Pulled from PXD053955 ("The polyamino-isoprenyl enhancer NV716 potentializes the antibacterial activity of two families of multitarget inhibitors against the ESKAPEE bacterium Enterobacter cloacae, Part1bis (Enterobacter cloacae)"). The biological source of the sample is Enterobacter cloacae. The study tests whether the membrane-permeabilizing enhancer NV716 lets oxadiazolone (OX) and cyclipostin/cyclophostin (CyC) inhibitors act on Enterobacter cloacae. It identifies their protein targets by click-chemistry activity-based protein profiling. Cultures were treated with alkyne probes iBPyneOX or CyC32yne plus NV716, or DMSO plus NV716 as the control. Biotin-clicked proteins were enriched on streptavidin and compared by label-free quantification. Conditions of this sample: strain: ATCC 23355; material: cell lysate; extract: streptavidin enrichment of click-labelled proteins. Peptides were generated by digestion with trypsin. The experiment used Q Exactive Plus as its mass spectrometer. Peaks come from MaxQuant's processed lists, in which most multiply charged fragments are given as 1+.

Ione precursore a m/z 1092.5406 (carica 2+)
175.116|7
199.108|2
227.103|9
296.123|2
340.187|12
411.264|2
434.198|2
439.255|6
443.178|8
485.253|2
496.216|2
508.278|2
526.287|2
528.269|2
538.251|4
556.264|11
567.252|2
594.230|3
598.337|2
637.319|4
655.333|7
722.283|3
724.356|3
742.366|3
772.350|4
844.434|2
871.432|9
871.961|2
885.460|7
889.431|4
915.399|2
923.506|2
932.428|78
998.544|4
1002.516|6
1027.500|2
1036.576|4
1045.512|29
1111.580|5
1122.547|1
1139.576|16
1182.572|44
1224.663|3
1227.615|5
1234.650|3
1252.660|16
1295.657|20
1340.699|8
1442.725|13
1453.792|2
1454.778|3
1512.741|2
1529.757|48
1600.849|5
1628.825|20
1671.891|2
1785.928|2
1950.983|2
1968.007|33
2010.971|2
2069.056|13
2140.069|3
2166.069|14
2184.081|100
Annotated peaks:
y4+: 434.198
y5+: 594.230
y8+: 932.428
y9+: 1045.512
y10+: 1182.572
y11+: 1295.657
y12+: 1442.725
y13+: 1529.757
y14+: 1628.825
y17+: 1968.007
y18+: 2069.056
b4+: 443.178
b5+: 556.264
b6+: 655.333
b7+: 742.366
b8+: 889.431
b9+: 1002.516
b10+: 1139.576
b11+: 1252.660
y8-NH3+: 915.399
y9-H2O+: 1027.500
y13-NH3+: 1512.741
y17-NH3+: 1950.983
b3-H2O+: 296.123
b5-H2O+: 538.251
b6-H2O+: 637.319
b7-H2O+: 724.356
b11-H2O+: 1234.650
a5+: 528.269
a10+: 1111.580
a11+: 1224.663
prec+: 2184.081
int(TP): 199.108
int(PE): 227.103
int(PEL): 340.187
int(PELV): 439.255
int(SFLH): 485.253
int(PELVS): 526.287
Peptide candidates: {"DTPELVSFLHLPIQC(cam)GSDR": "99%"}
Calculated mass: 2183.0681 Da
Error: -0.7 ppm
Explained intensity: 85%
Protein match: tRNA-2-methylthio-N(6)-dimethylallyladenosine synthase (miaB, A0A2J0NT78)
Protein positions: 254-272
Measured neutral mass: 2183.067 Da
Order not fixed by the main ion series: P3-E4, P12-Q14, G16-R19